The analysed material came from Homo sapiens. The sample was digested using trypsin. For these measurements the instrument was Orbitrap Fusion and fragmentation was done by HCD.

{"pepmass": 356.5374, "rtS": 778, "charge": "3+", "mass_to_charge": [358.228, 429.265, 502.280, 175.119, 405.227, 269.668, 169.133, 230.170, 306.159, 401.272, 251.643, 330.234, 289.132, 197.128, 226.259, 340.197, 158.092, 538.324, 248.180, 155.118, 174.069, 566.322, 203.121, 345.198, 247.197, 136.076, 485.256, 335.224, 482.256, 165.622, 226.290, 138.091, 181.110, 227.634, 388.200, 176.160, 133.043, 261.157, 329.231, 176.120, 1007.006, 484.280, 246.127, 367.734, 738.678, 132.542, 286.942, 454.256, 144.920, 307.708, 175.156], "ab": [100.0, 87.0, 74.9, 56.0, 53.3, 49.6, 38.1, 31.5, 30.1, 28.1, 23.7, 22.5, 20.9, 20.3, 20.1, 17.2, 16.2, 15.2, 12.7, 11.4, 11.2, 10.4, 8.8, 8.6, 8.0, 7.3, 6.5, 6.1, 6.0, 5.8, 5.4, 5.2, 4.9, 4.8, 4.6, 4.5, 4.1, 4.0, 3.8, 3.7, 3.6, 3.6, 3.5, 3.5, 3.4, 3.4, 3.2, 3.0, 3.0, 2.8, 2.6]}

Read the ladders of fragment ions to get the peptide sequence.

Precursor (3+) at m/z 356.5374: neutral mass 1066.590 Da.

y fragments, read from the C-terminus, starting with one water and one proton (19.018):
y1 175.119: +156.101 = R
y2 306.159: +131.040 = M
y3 405.227: +99.068 = V
y4 502.280: +97.053 = P
From: last y ion; to: whole peptide (MH+); difference: 565.32 = a gap, left open

The b ladder begins at 1.007 (a proton) and is read from the N-terminus:
b1 358.228: +357.221 = Q with the terminal +229.16
b2 429.265: +71.037 = A
b3 566.322: +137.057 = H

The match is [TMT6plex]-QAHPVMR (calculated mass 1066.591 Da).

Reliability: secure
Fragment ions: b1 = 358.228, b2 = 429.265, y4 = 502.280, y1 = 175.119, y3 = 405.227, internal PV-28 = 169.133, cleaved tag = 230.170, y2 = 306.159, a2 = 401.272, y4^2+ = 251.643, a1 = 330.234, y2-17 = 289.132, internal PV = 197.128, y1-17 = 158.092, a3 = 538.324, b3 = 566.322, y4-17 = 485.256, y3-17 = 388.200, y1 13C = 176.120